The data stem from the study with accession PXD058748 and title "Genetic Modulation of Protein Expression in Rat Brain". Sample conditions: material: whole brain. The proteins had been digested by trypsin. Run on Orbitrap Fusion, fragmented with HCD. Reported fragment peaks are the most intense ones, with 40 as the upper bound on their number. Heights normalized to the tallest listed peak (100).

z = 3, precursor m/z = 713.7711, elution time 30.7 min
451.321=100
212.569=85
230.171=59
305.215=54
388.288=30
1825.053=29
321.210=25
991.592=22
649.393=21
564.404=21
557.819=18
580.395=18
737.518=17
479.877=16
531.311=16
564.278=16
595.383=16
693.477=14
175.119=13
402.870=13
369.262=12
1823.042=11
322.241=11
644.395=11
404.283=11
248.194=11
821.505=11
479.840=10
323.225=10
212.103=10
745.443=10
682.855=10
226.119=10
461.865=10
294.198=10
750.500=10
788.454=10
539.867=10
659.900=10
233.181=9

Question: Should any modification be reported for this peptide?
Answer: Yes, it bears a TMTpro tag on the N-terminus, a TMTpro tag on K1 and a TMTpro tag on K11.

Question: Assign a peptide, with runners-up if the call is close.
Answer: (tmtpro)-K(tmtpro)LGGPQEEQIK(tmtpro)
Posterior probability: 99%

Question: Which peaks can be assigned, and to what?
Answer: 451.321 y(1), 564.404 y(2), 821.505 y(4), 737.518 b(1), 369.262 b(1)++, 595.383 b(6)++, 659.900 b(7)++, 788.454 b(9)++, 212.103 int(GGP), 305.215 intact tag

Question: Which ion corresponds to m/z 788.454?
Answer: The ion observed at m/z 788.454 is b(9)++. It represents the first 9 residues (KLGGPQEEQ), charge 2+.

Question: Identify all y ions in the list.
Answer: y1, y2 and y4.